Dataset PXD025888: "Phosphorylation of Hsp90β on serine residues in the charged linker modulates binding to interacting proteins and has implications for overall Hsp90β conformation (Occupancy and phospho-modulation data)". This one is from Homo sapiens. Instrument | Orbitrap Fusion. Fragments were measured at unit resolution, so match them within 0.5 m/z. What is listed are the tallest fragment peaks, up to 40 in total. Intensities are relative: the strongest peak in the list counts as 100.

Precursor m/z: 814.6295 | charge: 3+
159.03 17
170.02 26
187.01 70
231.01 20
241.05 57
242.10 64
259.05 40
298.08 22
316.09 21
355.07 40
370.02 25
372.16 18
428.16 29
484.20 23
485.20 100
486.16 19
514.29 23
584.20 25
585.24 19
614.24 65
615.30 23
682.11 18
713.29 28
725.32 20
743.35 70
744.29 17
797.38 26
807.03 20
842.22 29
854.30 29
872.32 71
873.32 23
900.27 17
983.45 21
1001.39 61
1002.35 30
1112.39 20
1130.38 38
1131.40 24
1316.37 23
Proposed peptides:
- AEQGS(ph)EEEGEGEEEEEEGGESK(+8) | confident
Elemental formula: C84[13C]6H137N22[15N]2O53P | Bonds covered: 10 of 21 | From protein: ATP-binding cassette sub-family F member 1 (ABCF1, Q8NE71) | Protein positions: 224-245 | Taxon: Homo sapiens
Fragment matches:
159.03 17 ?
170.02 26 ?
187.01 70 ?
231.01 20 ?
241.05 57 ?
242.10 64 y2+
259.05 40 ?
298.08 22 ?
316.09 21 ?
355.07 40 ?
370.02 25 ?
372.16 18 y7++
428.16 29 y4+
484.20 23 ?
485.20 100 y5+
486.16 19 y5+ 13C
514.29 23 ?
584.20 25 b6-H3PO4+
585.24 19 ?
614.24 65 y6+
615.30 23 y6+ 13C
682.11 18 b6+
713.29 28 b7-H3PO4+
725.32 20 y7-H2O+
743.35 70 y7+
744.29 17 y7+ 13C
797.38 26 ?
807.03 20 ?
842.22 29 b8-H3PO4+
854.30 29 y8-H2O+
872.32 71 y8+
873.32 23 y8+ 13C
900.27 17 ?
983.45 21 y9-H2O+
1001.39 61 y9+
1002.35 30 y9+ 13C
1112.39 20 y10-H2O+ or y20-H2O++
1130.38 38 y10+
1131.40 24 y10+ 13C
1316.37 23 y12+